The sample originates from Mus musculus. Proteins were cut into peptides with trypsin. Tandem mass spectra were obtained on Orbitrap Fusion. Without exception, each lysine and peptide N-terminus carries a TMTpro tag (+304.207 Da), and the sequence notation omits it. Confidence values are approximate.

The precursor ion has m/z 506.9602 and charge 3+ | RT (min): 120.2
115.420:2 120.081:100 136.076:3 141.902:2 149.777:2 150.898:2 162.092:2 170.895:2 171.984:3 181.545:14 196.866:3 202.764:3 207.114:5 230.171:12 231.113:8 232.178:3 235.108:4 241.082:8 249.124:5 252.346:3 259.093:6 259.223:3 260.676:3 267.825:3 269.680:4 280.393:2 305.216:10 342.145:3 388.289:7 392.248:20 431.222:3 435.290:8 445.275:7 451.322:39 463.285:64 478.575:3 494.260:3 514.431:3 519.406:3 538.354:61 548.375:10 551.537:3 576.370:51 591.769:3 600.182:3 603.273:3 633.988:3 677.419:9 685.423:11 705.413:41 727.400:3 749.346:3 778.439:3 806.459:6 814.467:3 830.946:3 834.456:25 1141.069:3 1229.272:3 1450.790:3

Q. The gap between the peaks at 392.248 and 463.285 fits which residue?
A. A residue mass of 71.037, that of alanine (A), matches the observed gap of 71.037.

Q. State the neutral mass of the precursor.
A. 1517.859 Da, where the mass equals 3 times (m/z − 1.00728).

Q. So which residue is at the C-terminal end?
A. Residue: lysine (K).

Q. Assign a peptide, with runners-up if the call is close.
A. SALEEFSK, very high

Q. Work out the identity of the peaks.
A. y1 (451.32); y2 (538.35); y2++ (269.68); y3 (685.42); y4 (814.47); b1 (392.25); b2 (463.29); b3 (576.37); b4 (705.41); b5 (834.46); y2-H2O++ (260.68); b2-H2O (445.28); a2 (435.29); a3 (548.38); a4 (677.42); a5 (806.46); internal FS-CO (207.11); internal FS (235.11); internal EE-H2O (241.08); internal EE (259.09); F immonium (120.08); tag ion (305.22)

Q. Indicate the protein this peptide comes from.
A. SWI/SNF complex subunit SMARCC2 (Smarcc2, Q6PDG5), residues 695 to 702.

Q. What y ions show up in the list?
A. y1, y2, y3 and y4.